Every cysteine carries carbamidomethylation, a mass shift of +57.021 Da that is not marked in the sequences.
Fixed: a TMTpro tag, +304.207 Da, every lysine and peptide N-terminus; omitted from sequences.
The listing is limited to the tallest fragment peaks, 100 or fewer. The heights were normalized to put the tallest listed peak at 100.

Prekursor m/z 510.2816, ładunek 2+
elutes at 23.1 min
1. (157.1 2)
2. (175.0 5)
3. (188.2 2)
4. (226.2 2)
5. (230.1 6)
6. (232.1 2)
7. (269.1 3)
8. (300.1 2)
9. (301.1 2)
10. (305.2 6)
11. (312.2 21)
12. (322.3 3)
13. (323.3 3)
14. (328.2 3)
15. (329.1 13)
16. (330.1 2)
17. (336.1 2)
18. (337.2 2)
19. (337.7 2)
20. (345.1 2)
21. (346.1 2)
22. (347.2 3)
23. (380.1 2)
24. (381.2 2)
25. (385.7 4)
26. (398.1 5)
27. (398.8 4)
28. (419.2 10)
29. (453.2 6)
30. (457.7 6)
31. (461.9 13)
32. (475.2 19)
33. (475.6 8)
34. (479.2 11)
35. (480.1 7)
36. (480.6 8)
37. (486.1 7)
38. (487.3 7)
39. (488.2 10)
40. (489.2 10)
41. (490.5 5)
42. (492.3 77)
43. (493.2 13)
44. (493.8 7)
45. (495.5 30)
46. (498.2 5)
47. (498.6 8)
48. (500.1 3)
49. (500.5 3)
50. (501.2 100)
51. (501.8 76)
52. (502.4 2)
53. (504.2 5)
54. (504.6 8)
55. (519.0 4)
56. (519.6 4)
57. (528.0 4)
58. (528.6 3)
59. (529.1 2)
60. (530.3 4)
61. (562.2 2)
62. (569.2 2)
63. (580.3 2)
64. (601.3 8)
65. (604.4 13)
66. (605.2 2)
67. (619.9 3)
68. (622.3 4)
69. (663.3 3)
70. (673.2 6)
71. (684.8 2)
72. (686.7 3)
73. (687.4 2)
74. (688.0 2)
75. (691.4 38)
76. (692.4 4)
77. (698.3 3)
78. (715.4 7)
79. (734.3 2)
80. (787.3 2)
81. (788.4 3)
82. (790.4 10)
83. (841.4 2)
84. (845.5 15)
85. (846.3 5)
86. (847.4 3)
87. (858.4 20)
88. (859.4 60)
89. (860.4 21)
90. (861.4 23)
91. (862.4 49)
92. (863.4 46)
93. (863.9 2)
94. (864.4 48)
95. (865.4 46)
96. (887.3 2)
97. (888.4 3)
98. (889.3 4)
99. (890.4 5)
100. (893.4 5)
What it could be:
1. NANSPGR | 99%
Monoisotopic mass: 1018.5480 Da
Precursor mass error: +0.6 ppm
Matched intensity: 23%
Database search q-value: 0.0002
Measured neutral mass: 1018.549 Da
Residues whose order the peaks leave open: none
Marked peaks: 157.1 is y1-H2O; 175.0 is y1; 312.2 is y3-NH3; 329.1 is y3; 419.2 is b1; 501.2 is parent-H2O 2+; 530.3 is y5; 601.3 is y6; 604.4 is b3; 605.2 is b3 isotope; 691.4 is b4; 692.4 is b4 isotope; 788.4 is b5; 845.5 is b6; 846.3 is b6 isotope

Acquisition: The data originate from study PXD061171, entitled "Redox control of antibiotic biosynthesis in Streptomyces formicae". This sample is of Streptomyces formicae origin. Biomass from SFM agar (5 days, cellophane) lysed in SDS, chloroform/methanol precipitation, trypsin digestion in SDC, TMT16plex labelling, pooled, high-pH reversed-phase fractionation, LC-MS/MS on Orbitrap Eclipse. Conditions of this sample: material: whole-cell biomass; medium: SFM agar; time: 5 days growth. Proteins were proteolysed with trypsin. MS/MS on Orbitrap Eclipse, fragmentation by CID. Fragment masses are of low resolution, good to about 0.5 m/z.